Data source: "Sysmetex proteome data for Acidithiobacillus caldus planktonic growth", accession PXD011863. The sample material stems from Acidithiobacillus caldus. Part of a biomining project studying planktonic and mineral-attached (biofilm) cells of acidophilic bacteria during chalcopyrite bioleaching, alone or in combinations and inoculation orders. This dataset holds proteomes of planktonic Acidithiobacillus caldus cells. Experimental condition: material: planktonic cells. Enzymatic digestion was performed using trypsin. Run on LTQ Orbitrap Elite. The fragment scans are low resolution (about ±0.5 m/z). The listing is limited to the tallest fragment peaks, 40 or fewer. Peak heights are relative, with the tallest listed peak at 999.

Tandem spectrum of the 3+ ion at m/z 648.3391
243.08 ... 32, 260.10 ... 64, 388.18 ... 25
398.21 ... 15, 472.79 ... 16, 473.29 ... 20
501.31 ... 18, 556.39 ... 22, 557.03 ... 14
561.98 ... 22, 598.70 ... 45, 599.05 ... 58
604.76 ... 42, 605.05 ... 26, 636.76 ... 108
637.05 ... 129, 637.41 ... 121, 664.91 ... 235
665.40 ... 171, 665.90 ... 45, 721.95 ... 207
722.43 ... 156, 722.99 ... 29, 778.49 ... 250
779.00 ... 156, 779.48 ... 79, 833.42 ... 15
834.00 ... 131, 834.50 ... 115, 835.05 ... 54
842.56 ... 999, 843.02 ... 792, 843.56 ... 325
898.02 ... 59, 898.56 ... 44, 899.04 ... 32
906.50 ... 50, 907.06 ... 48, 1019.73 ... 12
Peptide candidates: {"MQQLNPSEISELIRER": "90%"}
Mods: none
Precursor mass error: +0.6 ppm
Intensity explained: 40%
Bond coverage: 5 of 15
Precursor neutral mass: 1941.995 Da
Order taken from the database: P6-R16
Interpreted peaks:
243.08	b2-NH3+
260.10	b2+
388.18	b3+
501.31	b4+
604.76	y15+++
664.91	y11++
721.95	y12++
778.49	y13++
842.56	y14++
906.50	y15++